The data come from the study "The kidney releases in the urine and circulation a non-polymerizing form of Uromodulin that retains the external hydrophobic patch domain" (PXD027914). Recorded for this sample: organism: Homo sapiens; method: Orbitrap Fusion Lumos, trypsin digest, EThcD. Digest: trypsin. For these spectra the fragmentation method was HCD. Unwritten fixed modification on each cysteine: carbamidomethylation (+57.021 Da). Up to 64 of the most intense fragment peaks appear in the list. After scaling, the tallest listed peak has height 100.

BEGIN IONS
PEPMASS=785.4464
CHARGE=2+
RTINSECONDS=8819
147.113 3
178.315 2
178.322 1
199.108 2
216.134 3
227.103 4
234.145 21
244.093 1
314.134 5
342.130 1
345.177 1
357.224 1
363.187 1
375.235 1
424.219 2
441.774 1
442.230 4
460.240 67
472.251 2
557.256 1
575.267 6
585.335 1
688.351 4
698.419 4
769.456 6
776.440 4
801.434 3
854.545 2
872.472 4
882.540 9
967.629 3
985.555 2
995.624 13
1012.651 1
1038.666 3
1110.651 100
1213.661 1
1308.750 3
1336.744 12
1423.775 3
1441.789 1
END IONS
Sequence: SLRDIIALLDPESK (secure)
Theoretical neutral mass: 1568.8774 Da
Precursor mass error: +0.6 ppm
Intensity explained: 96%
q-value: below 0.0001
Neutral mass: 1568.878 Da
Order not shown by the fragments: S1-R3
Fragment matches: 147.11 = y1, 199.11 = internal PE-CO, 216.13 = y2-H2O, 227.10 = internal PE, 234.15 = y2, 314.13 = internal PES, 342.13 = internal DPE, 345.18 = y3-H2O, 357.22 = b3, 363.19 = y3, 441.77 = b8++, 442.23 = y4-H2O, 460.24 = y4, 472.25 = b4, 557.26 = y5-H2O, 575.27 = y5, 585.34 = b5, 688.35 = y6, 698.42 = b6, 769.46 = b7, 776.44 = precursor-H2O++, 801.43 = y7, 854.55 = a8, 872.47 = y8, 882.54 = b8, 967.63 = a9, 985.56 = y9, 995.62 = b9, 1110.65 = b10, 1213.66 = y11, 1308.75 = a12, 1336.74 = b12, 1423.78 = b13